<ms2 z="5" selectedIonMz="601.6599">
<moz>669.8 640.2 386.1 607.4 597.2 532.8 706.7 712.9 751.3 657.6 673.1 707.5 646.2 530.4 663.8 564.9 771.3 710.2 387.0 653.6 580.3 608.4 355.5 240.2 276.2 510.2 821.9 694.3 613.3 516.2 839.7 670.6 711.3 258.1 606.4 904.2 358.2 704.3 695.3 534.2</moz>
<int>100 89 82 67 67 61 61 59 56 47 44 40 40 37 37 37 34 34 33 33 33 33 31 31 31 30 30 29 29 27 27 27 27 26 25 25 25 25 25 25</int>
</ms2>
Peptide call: unknown
Precursor neutral mass: 3003.263 Da

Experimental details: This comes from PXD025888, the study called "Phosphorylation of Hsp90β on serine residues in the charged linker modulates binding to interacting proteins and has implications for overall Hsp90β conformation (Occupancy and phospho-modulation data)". Sample species: Homo sapiens. Spectra were acquired on Orbitrap Fusion. Low-resolution MS/MS; allow 0.5 m/z on fragment masses.